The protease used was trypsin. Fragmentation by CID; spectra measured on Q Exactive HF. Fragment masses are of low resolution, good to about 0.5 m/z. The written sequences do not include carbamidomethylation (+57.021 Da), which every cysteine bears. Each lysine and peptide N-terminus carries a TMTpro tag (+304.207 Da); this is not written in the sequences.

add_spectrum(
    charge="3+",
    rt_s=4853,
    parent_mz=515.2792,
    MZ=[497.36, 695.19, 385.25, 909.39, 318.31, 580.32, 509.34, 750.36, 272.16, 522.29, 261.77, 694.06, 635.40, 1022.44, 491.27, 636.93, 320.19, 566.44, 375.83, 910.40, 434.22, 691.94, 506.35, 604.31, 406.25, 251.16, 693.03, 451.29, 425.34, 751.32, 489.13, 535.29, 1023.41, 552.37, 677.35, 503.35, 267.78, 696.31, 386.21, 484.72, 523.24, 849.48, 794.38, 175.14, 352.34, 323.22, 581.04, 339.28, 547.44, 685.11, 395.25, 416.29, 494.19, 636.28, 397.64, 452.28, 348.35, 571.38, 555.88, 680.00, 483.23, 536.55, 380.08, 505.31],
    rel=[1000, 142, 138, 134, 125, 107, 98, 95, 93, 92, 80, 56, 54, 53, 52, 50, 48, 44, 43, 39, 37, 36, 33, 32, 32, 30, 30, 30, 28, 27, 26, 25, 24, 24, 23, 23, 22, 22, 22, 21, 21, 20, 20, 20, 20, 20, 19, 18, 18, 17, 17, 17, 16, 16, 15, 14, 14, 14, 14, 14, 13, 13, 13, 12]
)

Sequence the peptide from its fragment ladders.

The 3+ precursor at m/z 515.2792 corresponds to a neutral mass of 1542.816 Da.

y ions read from the C-terminal end; the starting point is water plus a proton (19.018):
y1 175.14: +156.12 = R
y2 272.16: +97.02 = P
y3 385.25: +113.09 = L/I
y4 522.29: +137.04 = H
y5 635.40: +113.11 = L/I
y6 750.36: +114.96 = D
y7 849.48: +99.12 = V
Last y -> MH+ (whole peptide): 694.34 = an unassigned stretch

The b-ion series, read from the N-terminus, with a start of 1.007 (one proton):
b1 434.22: +433.21 = E with the terminal +304.21
b2 535.29: +101.07 = T
b3 695.19: +159.90 = C(+57.02)
b4 794.38: +99.19 = V
b5 909.39: +115.01 = D
b6 1022.44: +113.05 = L/I

Peptide matched to the spectrum: ETCVDLHLPR, computed mass 1542.815 Da. Note that the steps do not separate L from I.

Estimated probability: 99%
Labelled peaks:
175.14: y1+
261.77: y4++
272.16: y2+
318.31: y5++
375.83: y6++
385.25: y3+
386.21: y3+ M+1
406.25: a1+
425.34: y7++
434.22: b1+
509.34: precursor-H2O+++
522.29: y4+
523.24: y4+ M+1
535.29: b2+
580.32: b7++
635.40: y5+
636.28: y5+ M+1
636.93: b8++
695.19: b3+
696.31: b3+ M+1
750.36: y6+
751.32: y6+ M+1
794.38: b4+
849.48: y7+
909.39: b5+
910.40: b5+ M+1
1022.44: b6+
1023.41: b6+ M+1